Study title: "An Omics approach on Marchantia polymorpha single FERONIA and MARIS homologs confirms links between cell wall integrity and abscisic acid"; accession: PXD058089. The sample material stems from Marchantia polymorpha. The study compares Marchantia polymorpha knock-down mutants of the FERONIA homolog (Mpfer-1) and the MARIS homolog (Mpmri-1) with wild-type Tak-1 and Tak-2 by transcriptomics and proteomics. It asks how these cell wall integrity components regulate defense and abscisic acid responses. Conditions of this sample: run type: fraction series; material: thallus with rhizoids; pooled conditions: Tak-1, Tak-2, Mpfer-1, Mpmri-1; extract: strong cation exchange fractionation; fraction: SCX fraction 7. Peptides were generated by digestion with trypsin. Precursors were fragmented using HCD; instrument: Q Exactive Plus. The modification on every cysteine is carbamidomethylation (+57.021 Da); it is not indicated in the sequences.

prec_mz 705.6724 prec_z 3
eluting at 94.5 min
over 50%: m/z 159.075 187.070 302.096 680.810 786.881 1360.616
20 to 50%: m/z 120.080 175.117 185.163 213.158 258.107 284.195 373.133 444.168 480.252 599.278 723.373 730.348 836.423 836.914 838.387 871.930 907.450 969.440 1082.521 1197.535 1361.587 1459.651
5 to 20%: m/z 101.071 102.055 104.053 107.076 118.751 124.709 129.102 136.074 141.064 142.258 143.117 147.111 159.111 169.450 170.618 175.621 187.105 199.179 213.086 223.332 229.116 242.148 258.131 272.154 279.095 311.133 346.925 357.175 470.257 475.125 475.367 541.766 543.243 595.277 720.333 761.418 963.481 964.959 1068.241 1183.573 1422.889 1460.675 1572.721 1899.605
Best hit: DADAAVLVYDLMDKDSFAR (0.99)
PTMs: none | Calculated monoisotopic mass: 2113.9990 Da | Bonds covered: 15 of 18 | Precursor neutral mass: 2113.995 Da | Order taken from the database: D1-A2, S16-A18
Ion assignments: imm(M) = 104.053 | imm(F) = 120.080 | imm(Y) = 136.074 | a2 = 159.075 | y1 = 175.117 | VL-28 internal = 185.163 | b2 = 187.070 | VL internal = 213.158 | DL internal = 229.116 | AAV internal = 242.148 | ADA internal = 258.107 | YD internal = 279.095 | AVL internal = 284.195 | b3 = 302.096 | DAAV internal = 357.175 | b4 = 373.133 | b5 = 444.168 | y4 = 480.252 | y9(2+) = 541.766 | b6 = 543.243 | y5 = 595.277 | y10(2+) = 599.278 | y11(2+) = 680.810 | y6 = 723.373 | y12(2+) = 730.348 | y13(2+) = 786.881 | y14(2+) = 836.423 | y7 = 838.387 | y15(2+) = 871.930 | y16(2+) = 907.450 | y17(2+) = 964.959 | y8 = 969.440 | y9 = 1082.521 | y10 = 1197.535 | y11 = 1360.616 | y12 = 1459.651